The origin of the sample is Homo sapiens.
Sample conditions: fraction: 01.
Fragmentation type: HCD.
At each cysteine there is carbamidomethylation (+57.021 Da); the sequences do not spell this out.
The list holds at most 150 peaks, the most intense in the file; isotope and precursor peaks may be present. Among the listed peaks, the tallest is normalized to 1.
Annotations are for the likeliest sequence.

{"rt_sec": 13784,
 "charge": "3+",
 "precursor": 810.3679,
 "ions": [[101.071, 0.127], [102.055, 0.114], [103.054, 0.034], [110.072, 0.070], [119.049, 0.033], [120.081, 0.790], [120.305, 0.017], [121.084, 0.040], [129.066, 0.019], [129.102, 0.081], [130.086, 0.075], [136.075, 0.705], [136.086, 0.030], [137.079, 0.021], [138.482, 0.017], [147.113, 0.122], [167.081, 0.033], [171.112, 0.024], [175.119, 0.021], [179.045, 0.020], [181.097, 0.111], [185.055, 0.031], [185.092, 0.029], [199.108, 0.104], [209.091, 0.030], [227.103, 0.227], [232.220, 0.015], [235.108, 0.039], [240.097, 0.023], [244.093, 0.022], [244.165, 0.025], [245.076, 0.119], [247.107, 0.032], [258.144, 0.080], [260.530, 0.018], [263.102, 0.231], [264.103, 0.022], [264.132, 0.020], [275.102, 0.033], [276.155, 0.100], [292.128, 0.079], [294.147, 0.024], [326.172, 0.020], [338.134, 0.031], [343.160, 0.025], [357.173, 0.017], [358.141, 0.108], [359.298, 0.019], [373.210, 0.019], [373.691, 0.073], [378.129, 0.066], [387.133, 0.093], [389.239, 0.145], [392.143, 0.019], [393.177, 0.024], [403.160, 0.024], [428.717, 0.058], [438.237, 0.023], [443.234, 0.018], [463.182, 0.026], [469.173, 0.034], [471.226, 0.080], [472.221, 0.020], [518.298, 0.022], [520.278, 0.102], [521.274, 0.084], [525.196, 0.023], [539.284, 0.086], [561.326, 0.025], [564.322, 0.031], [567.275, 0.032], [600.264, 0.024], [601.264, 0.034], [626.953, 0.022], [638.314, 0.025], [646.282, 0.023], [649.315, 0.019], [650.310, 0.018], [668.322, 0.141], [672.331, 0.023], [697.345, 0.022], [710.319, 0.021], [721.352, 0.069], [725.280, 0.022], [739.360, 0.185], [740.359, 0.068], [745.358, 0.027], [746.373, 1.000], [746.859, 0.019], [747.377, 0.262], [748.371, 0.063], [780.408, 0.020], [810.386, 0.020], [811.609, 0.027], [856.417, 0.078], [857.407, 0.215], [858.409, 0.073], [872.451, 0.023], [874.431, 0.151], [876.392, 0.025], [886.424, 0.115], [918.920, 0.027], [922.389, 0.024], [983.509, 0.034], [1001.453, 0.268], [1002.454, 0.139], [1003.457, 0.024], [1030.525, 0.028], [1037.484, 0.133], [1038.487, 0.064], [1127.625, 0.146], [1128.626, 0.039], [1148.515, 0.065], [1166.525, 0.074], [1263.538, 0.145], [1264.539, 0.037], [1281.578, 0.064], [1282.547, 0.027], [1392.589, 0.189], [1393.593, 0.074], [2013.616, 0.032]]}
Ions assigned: immonium Q at 101.071, immonium E at 102.055, immonium F at 120.081, immonium F 13C at 121.084, y1-H2O at 129.102, y1-NH3 at 130.086, immonium Y at 136.075, immonium Y 13C at 137.079, y1 at 147.113, internal-PS-H2O at 167.081, a2 at 171.112, b2-H2O at 181.097, internal-PS at 185.092, b2 at 199.108, internal-PE-H2O at 209.091, internal-PE at 227.103, internal-FD-CO at 235.108, internal-DE at 245.076, a3 at 258.144, internal-FD at 263.102, internal-FD 13C at 264.103, internal-YQ-CO at 264.132, y2 at 276.155, internal-YQ at 292.128, internal-PVE at 326.172, b4 at 343.160, internal-PEM at 358.141, y6(2+) at 373.691, internal-DFD at 378.129, y3 at 389.239, internal-FDE at 392.143, y7-H2O(2+) at 428.717, internal-EAFD at 463.182, internal-PEML at 471.226, y4 at 520.278, b6-H2O at 521.274, internal-FDFD at 525.196, b6 at 539.284, internal-PSGPVE at 567.275, internal-PEMLE at 600.264, y5 at 649.315, b7-H2O at 650.310, b7 at 668.322, b8-H2O at 721.352, b8 at 739.360, b8 13C at 740.359, y6 at 746.373, y6 13C at 747.377, y7-H2O at 856.417, y7-NH3 at 857.407, y7-NH3 13C at 858.409, y7 at 874.431, b9 at 886.424, b10 at 1001.453, b10 13C at 1002.454, b10 13C2 at 1003.457, y8 at 1037.484, y8 13C at 1038.487, b11 at 1148.515, y9 at 1166.525, b12 at 1263.538, b12 13C at 1264.539, y10 at 1281.578, b13 at 1392.589, b13 13C at 1393.593
Candidate: TPSGPVEAFDFDEYQPEMLEK
Confidence: 0.99
PTMs: none; Elemental formula: C109H157N23O38S; Calculated mass: 2428.0781 Da; Precursor error: +1.6 ppm; Intensity explained: 83%; Bonds covered: 17 of 20; From protein: Collagen alpha-3(VI) chain (COL6A3, P12111); Residues the ladder does not order: T1-P2, S3-G4, P5-V6